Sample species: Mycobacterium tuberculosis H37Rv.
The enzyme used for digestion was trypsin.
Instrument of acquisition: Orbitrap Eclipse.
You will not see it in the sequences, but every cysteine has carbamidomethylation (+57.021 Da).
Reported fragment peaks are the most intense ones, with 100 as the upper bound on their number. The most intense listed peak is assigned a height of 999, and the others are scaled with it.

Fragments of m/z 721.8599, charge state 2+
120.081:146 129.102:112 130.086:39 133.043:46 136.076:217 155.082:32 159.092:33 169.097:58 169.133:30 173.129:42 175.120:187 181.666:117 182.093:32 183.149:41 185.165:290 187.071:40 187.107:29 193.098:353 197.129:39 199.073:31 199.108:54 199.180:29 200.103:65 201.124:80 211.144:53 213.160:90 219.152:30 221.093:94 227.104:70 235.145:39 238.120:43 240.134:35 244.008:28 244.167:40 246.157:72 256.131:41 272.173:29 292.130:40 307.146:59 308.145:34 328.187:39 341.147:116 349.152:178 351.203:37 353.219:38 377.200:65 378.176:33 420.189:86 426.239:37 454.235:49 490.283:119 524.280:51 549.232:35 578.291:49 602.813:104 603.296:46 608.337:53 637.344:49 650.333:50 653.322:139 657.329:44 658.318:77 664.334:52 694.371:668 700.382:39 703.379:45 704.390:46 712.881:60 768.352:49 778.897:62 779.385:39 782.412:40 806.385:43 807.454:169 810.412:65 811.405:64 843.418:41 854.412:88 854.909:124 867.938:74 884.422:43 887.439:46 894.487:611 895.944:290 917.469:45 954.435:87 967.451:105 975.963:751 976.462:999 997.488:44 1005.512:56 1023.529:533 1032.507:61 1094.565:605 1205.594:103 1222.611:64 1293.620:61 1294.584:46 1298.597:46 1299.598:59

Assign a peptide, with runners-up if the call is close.
GYQAESLGFLMAR [very strong]

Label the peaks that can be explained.
175.120 y1; 246.157 y2; 377.200 y3; 490.283 y4; 637.344 y5; 694.371 y6; 807.454 y7; 894.487 y8; 1023.529 y9; 1094.565 y10; 1222.611 y11; 221.093 b2; 349.152 b3; 420.189 b4; 549.232 b5; 1005.512 y9-H2O; 1205.594 y11-NH3; 602.813 y11-H2O 2+; 603.296 y11-NH3 2+; 193.098 a2; 173.129 int. SL-CO; 200.103 int. QA; 201.124 int. SL; 292.130 int. YQ; 120.081 immonium F; 136.076 immonium Y
Likely co-fragmented peptide: VICGNGLRPEIWDEFTTR [z=3] - 213.160 b2; 524.280 y4; 653.322 y5; 768.352 y6; 954.435 y7; 1293.620 y10